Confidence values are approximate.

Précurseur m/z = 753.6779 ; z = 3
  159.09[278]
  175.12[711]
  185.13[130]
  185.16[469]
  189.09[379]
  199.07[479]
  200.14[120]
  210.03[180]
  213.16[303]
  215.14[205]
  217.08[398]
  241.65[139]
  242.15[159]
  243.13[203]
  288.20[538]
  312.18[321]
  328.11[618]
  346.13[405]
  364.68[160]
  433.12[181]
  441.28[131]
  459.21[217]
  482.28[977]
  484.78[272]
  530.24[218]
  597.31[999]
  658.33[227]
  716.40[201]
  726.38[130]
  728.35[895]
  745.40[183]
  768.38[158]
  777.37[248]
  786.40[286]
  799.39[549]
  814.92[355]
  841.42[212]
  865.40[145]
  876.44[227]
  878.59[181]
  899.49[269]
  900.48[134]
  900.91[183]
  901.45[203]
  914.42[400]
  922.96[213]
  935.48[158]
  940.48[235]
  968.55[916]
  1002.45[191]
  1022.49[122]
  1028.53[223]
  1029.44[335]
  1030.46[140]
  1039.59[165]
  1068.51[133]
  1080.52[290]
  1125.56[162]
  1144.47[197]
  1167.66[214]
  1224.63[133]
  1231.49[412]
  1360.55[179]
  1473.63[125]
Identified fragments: y1 175.12, y2 312.18, y4 482.28, y4++ 241.65, y5 597.31, y6 728.35, y6++ 364.68, y7 799.39, y8 914.42, y9 1029.44, y10 1144.47, y11 1231.49, y12 1360.55, y13 1473.63, y15++ 865.40, y16++ 900.91, b2 217.08, b3 346.13, b4 459.21, b5 530.24, b6 658.33, b7 786.40, b8 899.49, b9 1028.53, b2-H2O 199.07, b3-H2O 328.11, b7-H2O 768.38, a2 189.09, int(LA) 185.13, int(AK) 200.14, int(EL-CO) 215.14, int(QL) 242.15, int(EL) 243.13, int(SDDD) 433.12, int(LAKQ) 441.28
Top candidate: DTELAKQLESDDDAMDGLHR (prob. 0.99)
Precursor error: -0.1 ppm
Share of listed intensity explained: 62%
Cleavages seen: 17 of 19
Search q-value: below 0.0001
Source protein: Phosphate-specific transport system accessory protein PhoU (phoU, Q0RS34)
Protein positions: 143-162
Species: Frankia alni
Measured neutral mass: 2258.012 Da

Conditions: Species: Frankia alni ACN14a. Conditions of this sample: strain: ACN14a. The digesting enzyme was trypsin. What were the spectra measured on? Q Exactive.